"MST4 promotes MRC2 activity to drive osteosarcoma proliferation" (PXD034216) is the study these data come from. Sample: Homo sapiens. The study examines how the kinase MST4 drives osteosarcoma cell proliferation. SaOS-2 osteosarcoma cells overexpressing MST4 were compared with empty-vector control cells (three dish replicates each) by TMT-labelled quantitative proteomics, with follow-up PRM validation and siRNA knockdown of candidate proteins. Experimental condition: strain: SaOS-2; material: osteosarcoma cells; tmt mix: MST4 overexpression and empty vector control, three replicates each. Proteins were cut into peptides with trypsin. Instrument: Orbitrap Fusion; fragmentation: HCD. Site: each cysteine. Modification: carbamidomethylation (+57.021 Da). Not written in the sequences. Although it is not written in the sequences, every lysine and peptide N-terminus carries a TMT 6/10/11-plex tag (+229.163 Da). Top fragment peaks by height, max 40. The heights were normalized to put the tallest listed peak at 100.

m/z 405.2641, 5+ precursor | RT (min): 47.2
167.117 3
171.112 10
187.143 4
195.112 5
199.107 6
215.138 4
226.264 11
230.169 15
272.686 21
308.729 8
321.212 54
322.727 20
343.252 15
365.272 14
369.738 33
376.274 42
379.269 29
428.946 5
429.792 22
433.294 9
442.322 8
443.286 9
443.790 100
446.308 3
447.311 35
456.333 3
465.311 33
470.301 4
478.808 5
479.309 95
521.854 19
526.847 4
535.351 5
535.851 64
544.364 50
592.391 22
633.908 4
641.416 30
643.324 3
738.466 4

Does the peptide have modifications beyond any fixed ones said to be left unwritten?
The answer is no.

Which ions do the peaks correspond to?
* 376.274 = y1 +K
* 447.311 = y2 +A
* 544.364 = y3 +P
* 272.686 = y3^2+
* 641.416 = y4 +P
* 321.212 = y4^2+
* 738.466 = y5 +P
* 369.738 = y5^2+
* 322.727 = b2^2+ +GK
* 379.269 = b3^2+ +L
* 443.790 = b4^2+ +E
* 479.309 = b5^2+ +A
* 535.851 = b6^2+ +I
* 592.391 = b7^2+ +I
* 470.301 = b5-H2O^2+
* 526.847 = b6-H2O^2+
* 633.908 = b8-H2O^2+
* 167.117 = PP-CO internal
* 171.112 = TP-CO internal
* 187.143 = IT-CO internal
* 195.112 = PP internal
* 199.107 = TP internal
* 215.138 = IT internal
* 230.169 = whole tag

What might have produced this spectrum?
GKLEAIITPPPAK
Estimated confidence: confident

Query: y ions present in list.
y1, y2, y3, y4 and y5.

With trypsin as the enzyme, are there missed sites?
Missed cleavages: 1; C-terminal to K2.

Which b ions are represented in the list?
b2, b3, b4, b5, b6 and b7.